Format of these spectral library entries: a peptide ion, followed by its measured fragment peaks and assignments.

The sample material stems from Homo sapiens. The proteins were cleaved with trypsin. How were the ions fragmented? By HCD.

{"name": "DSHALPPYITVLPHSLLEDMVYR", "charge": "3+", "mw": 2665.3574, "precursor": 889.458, "mzs": [102.0550, 110.0713, 120.0807, 126.0547, 129.1018, 130.0651, 130.0859, 133.0427, 136.0753, 147.1125, 159.0907, 175.1188, 183.1490, 195.1112, 197.1272, 201.1228, 209.1026, 211.1432, 227.1013, 235.1184, 260.1963, 261.1230, 296.1348, 304.1022, 304.1751, 322.1131, 322.1858, 324.2263, 340.1236, 340.1860, 342.1287, 358.1736, 359.6787, 374.2080, 383.1657, 393.1486, 411.1609, 428.2884, 443.2676, 455.2124, 471.2593, 496.2478, 497.7492, 506.2356, 515.3167, 524.2446, 539.2712, 548.2748, 552.2621, 554.2950, 568.2905, 572.3088, 588.8027, 600.3383, 630.3449, 631.8091, 636.8032, 648.8672, 653.3673, 662.3956, 665.3505, 671.3763, 680.3384, 683.3116, 743.4240, 756.4619, 778.4285, 784.4606, 805.4493, 812.3605, 832.9542, 881.4113, 913.5369, 925.4485, 1000.5648, 1023.5350, 1038.5259, 1039.5034, 1063.5316, 1072.0654, 1077.5204, 1095.5364, 1105.6105, 1113.6355, 1125.5585, 1129.0859, 1199.6572, 1262.6022, 1264.6511, 1296.7167, 1323.7889, 1342.6244, 1359.6693, 1362.6573, 1438.7933, 1472.7538, 1474.7399, 1567.8182, 1571.7916, 1672.8467], "intensities": [2, 21, 11, 6, 8, 2, 5, 4, 12, 9, 4, 8, 14, 4, 4, 2, 12, 16, 7, 9, 2, 2, 5, 5, 2, 13, 4, 4, 43, 6, 24, 11, 2, 2, 7, 5, 100, 10, 8, 26, 19, 13, 4, 5, 14, 52, 17, 8, 5, 9, 11, 10, 4, 7, 7, 4, 5, 8, 7, 4, 12, 15, 12, 5, 5, 5, 4, 19, 2, 4, 14, 6, 9, 7, 20, 9, 8, 4, 5, 66, 4, 2, 2, 5, 13, 2, 5, 6, 2, 5, 24, 2, 64, 2, 4, 16, 2, 5, 5, 5], "annotation": ["immonium E", "immonium H", "", "", "", "", "", "", "immonium Y", "", "", "y1", "int(LP-CO)", "int(PP)", "", "int(TV)", "int(HA)", "int(LP)", "", "int(PH)", "", "int(PY)", "int(SHA)", "", "", "b3-H2O", "int(HAL)", "", "b3", "", "", "int(PPY)", "b7++", "int(PYI)", "a4", "b4-H2O", "b4", "", "", "", "int(LPPY)", "a5", "b9++", "b5-H2O", "", "b5", "b10-H2O++", "b10++", "", "", "y4", "int(PPYIT)", "b11-H2O++", "", "", "y10++", "", "", "", "", "", "int(PPYITV)", "y11++", "y5", "", "", "", "", "", "y6", "", "b8", "", "y7", "", "y17++", "y8", "", "", "y18++", "", "b10", "", "", "y9", "", "", "y10", "", "", "", "", "y11", "", "", "y12", "", "", "", ""]}
Probability correct: 99%

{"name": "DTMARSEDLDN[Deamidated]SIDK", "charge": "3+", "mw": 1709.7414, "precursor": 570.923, "mzs": [101.0716, 102.0554, 104.0533, 110.0717, 114.0917, 120.0813, 126.0553, 129.0662, 129.1026, 130.0866, 136.0761, 141.0660, 144.0658, 147.1131, 159.0766, 159.0925, 159.1131, 167.0197, 171.0762, 173.1290, 177.0329, 183.1129, 185.0919, 187.0719, 187.1082, 187.1439, 189.0875, 195.0770, 199.0718, 199.1081, 201.1238, 213.0879, 217.0822, 226.1191, 229.1181, 231.0977, 244.1296, 245.0759, 251.1023, 258.1457, 260.1970, 262.1400, 288.0302, 294.1800, 300.0829, 306.0766, 330.1118, 347.2317, 359.1859, 375.2255, 462.2575, 471.2314, 476.2730, 488.2177, 515.2249, 525.2048, 554.0749, 559.2488, 565.2538, 577.2846, 588.2751, 601.7879, 605.3129, 626.3563, 643.3395, 673.3186, 682.3248, 682.8232, 690.2895, 691.2766, 692.3098, 716.3233, 738.8360, 739.3201, 740.3321, 747.8392, 748.3427, 768.3813, 769.3750, 787.3560, 791.3290, 792.3456, 797.4462, 805.3900, 828.4164, 860.3810, 883.4027, 888.3595, 902.3807, 903.3937, 906.3707, 918.3923, 920.4097, 936.4183, 954.4449, 956.4362, 1033.4175, 1147.2040, 1217.5151, 1348.5697], "intensities": [2, 10, 12, 3, 6, 6, 8, 3, 32, 21, 18, 3, 40, 37, 8, 3, 100, 3, 7, 6, 16, 3, 2, 7, 38, 8, 40, 3, 10, 2, 13, 2, 31, 6, 3, 2, 3, 6, 3, 6, 3, 25, 2, 2, 3, 3, 3, 2, 2, 3, 25, 7, 6, 2, 6, 2, 9, 7, 3, 21, 2, 2, 2, 6, 3, 3, 16, 18, 13, 3, 17, 3, 2, 2, 3, 27, 33, 15, 7, 8, 7, 2, 3, 3, 2, 2, 16, 2, 2, 3, 12, 10, 3, 2, 45, 10, 4, 2, 2, 2], "annotation": ["", "immonium E", "immonium M", "", "", "", "", "", "y1-H2O", "y1-NH3", "", "", "", "y1", "", "", "", "", "", "", "", "", "", "", "", "", "a2", "", "b2-H2O", "", "", "", "b2", "", "", "", "y2-H2O", "", "", "", "", "y2", "", "", "", "", "b3-H2O", "", "int(MAR)", "y3", "y4", "", "", "", "", "", "", "", "precursor-NH3+++", "y5", "", "", "", "", "", "y12-H2O++", "y12++", "y12++ 13C", "", "", "y6", "", "y13-H2O++", "y13-NH3++", "", "y13++", "y13++ 13C", "", "", "", "b7", "", "", "y7", "", "", "", "b8-H2O", "", "y8-NH3", "b8", "", "y8", "", "", "", "", "", "", ""]}
Probability correct: 99%

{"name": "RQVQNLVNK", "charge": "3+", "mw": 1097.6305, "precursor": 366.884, "mzs": [101.0713, 110.0714, 112.0872, 115.0869, 120.0811, 120.5770, 127.0865, 129.0661, 129.1023, 130.0864, 134.5740, 136.0757, 137.1035, 137.1164, 143.0814, 143.1177, 147.1127, 152.0705, 155.1270, 157.1081, 157.1336, 158.0925, 170.1103, 174.1346, 175.1189, 178.6236, 180.1018, 181.0604, 183.1127, 183.1491, 184.1077, 185.1282, 185.1650, 197.0922, 197.6893, 197.6997, 198.1237, 200.1393, 209.0923, 211.1075, 211.1434, 214.1195, 216.0971, 226.0822, 226.1185, 228.1340, 230.1128, 240.0970, 240.1455, 242.1483, 243.1450, 244.1289, 244.1655, 250.1181, 252.1796, 257.1718, 258.1938, 260.1963, 261.1554, 268.1402, 282.1810, 282.6826, 285.1665, 294.1446, 303.2797, 303.3008, 316.6446, 325.1870, 327.2022, 339.1650, 339.2123, 341.2181, 342.2151, 343.1962, 354.2214, 355.2460, 356.2399, 360.2235, 361.1832, 384.2347, 388.7238, 393.2115, 401.2611, 406.7366, 410.2394, 424.1929, 467.3055, 473.3074, 484.2973, 503.2942, 512.2942, 512.4302, 564.3594, 570.3231, 587.3508, 598.3425, 609.3075, 626.3367, 681.3560, 698.3839], "intensities": [32, 18, 15, 9, 4, 3, 4, 16, 65, 22, 3, 13, 3, 12, 4, 26, 31, 5, 11, 15, 5, 3, 22, 8, 12, 20, 3, 3, 16, 11, 3, 4, 3, 3, 30, 13, 3, 20, 18, 3, 3, 3, 3, 10, 26, 14, 3, 3, 3, 3, 5, 21, 5, 10, 3, 25, 3, 3, 90, 4, 11, 18, 100, 13, 9, 8, 3, 3, 9, 4, 4, 23, 4, 4, 13, 22, 60, 61, 2, 84, 3, 21, 59, 3, 10, 4, 4, 18, 13, 5, 33, 3, 18, 14, 23, 17, 17, 64, 12, 9], "annotation": ["immonium Q", "", "immonium R-NH3", "", "", "", "", "", "y1-H2O", "y1-NH3", "b2-NH3++", "", "", "", "", "", "y1", "", "", "", "", "", "", "", "", "", "", "", "", "", "b3-NH3++", "", "", "", "", "", "", "int(QV-CO)", "", "", "", "int(VN)", "", "", "", "int(QV)", "", "", "", "", "y2-H2O", "y2-NH3", "", "", "", "a2", "", "", "y2", "b2-NH3", "", "", "b2", "", "", "", "", "", "int(NLV)", "", "", "", "y3-H2O", "y3-NH3", "", "", "a3", "y3", "", "b3", "", "", "", "", "", "", "", "y4", "a4", "", "b4", "", "", "y5-NH3", "y5", "a5", "b5-NH3", "b5", "", "y6-NH3"]}
Probability correct: 99%

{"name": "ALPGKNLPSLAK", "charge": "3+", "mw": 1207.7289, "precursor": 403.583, "mzs": [101.0710, 102.0551, 104.0529, 110.0712, 115.0866, 116.0705, 118.0861, 120.0806, 127.0864, 129.0658, 129.1020, 130.0495, 130.0860, 132.1014, 134.0444, 136.0754, 143.1176, 147.1123, 155.0813, 155.1175, 157.1331, 159.0762, 159.0913, 166.0860, 171.1127, 171.1373, 173.1281, 175.1184, 182.0811, 183.1125, 183.1486, 185.0934, 185.1279, 186.1223, 187.1437, 197.1278, 199.1799, 200.1386, 201.1229, 207.1120, 211.1438, 213.0861, 215.1385, 218.1495, 226.1181, 226.1545, 228.1337, 233.1439, 235.1068, 241.6570, 242.1851, 247.1420, 251.1493, 255.6543, 258.1635, 280.1645, 283.1762, 290.1626, 298.1754, 327.7238, 331.2339, 336.2044, 336.5394, 342.2086, 369.2141, 379.2067, 390.2399, 396.2295, 397.2179, 405.2492, 418.2657, 422.2439, 425.7602, 428.2497, 433.9189, 434.2550, 450.7550, 457.5992, 464.2850, 466.2998, 482.3043, 484.3063, 495.2939, 497.3054, 504.3022, 508.2690, 510.3015, 512.8100, 515.3184, 571.3560, 573.3601, 579.3239, 599.3500, 628.4046, 635.3474, 692.4102, 712.4309, 742.4426, 878.5002, 927.5567], "intensities": [7, 9, 3, 18, 3, 11, 9, 26, 4, 4, 78, 3, 12, 5, 3, 34, 17, 16, 6, 3, 77, 2, 4, 7, 6, 100, 13, 9, 3, 4, 7, 4, 22, 7, 4, 5, 4, 6, 6, 17, 3, 3, 3, 12, 3, 3, 2, 3, 3, 16, 3, 3, 2, 4, 7, 3, 6, 14, 4, 3, 5, 3, 4, 16, 4, 3, 3, 3, 6, 7, 8, 3, 3, 3, 3, 5, 3, 17, 7, 3, 3, 3, 13, 3, 4, 3, 9, 34, 27, 6, 3, 13, 3, 4, 4, 5, 3, 11, 3, 6], "annotation": ["", "", "", "", "", "", "", "", "", "", "y1-H2O", "", "y1-NH3", "", "", "", "", "y1", "", "", "a2", "", "", "", "", "", "", "", "", "", "", "", "b2", "", "", "", "", "y2-H2O", "y2-NH3", "", "", "", "", "y2", "", "", "", "", "", "", "", "", "", "", "y5++", "int(LPS-H2O)", "int(PGK)", "", "int(LPS)", "", "y3", "", "", "y10+++", "int(PSLA)", "", "", "", "int(PGKN)", "", "y4", "", "", "", "", "", "", "", "y9++", "", "", "", "", "y5-H2O", "y10-NH3++", "", "int(PGKNL)", "y10++", "y5", "", "", "", "", "y6", "", "", "", "y7", "b9", "y9"]}
Probability correct: 99%

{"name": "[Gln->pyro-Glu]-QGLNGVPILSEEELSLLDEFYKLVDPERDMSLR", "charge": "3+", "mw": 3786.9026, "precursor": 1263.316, "mzs": [172.0719, 175.1190, 183.1493, 211.1442, 226.1188, 228.1347, 243.1453, 254.1506, 282.1452, 324.2283, 339.2029, 351.1665, 368.1930, 393.2510, 396.1878, 408.1878, 411.2607, 425.2133, 435.1994, 436.1827, 453.2093, 502.2535, 506.2740, 507.2559, 522.2929, 524.2830, 534.2676, 535.2485, 540.3025, 552.2781, 559.7680, 665.8436, 666.3468, 669.3451, 777.4009, 798.3885, 885.4593, 911.4764, 949.4792, 985.4909, 986.4777, 998.5069, 1003.4999, 1006.9889, 1009.5137, 1009.8390, 1063.5327, 1064.0350, 1079.5515, 1079.8864, 1093.5836, 1120.0742, 1120.5767, 1163.5909, 1164.0934, 1220.1294, 1220.6361, 1284.6608, 1285.1554, 1339.6990, 1349.1790, 1349.6735, 1413.7031, 1457.2140, 1457.7146, 1513.7545, 1514.2554, 1589.7666, 1610.3254, 1618.8237, 1619.3237], "intensities": [1, 3, 7, 8, 5, 2, 2, 2, 2, 5, 3, 3, 2, 1, 11, 3, 3, 1, 2, 2, 100, 16, 16, 38, 1, 23, 3, 1, 2, 16, 1, 2, 2, 3, 1, 3, 1, 2, 6, 1, 1, 1, 30, 3, 1, 3, 2, 4, 8, 21, 1, 2, 3, 4, 7, 3, 5, 2, 4, 2, 2, 4, 1, 4, 11, 3, 8, 1, 2, 16, 38], "annotation": ["int(NG)", "y1", "int(PI-CO)", "int(PI)", "", "int(LN)", "", "a3", "b3", "int(PIL)", "", "", "a4", "", "b4", "", "int(PILS)", "a5", "b5-H2O", "b5-NH3", "b5", "y8++", "y4", "", "", "a6", "b6-H2O", "b6-NH3", "int(PILSE)", "b6", "y9++", "y11++", "y11++ 13C", "int(PILSEE)", "y6", "", "", "", "y15++", "y8-H2O", "y8-NH3", "", "y8", "y16++", "", "", "y17++", "y17++ 13C", "", "", "", "y18++", "y18++ 13C", "y19++", "y19++ 13C", "y20++", "y20++ 13C", "y21++", "y21++ 13C", "", "y22++", "y22++ 13C", "y23++", "y24++", "y24++ 13C", "y25++", "y25++ 13C", "", "y27-NH3++", "y27++", "y27++ 13C"]}
Probability correct: 99%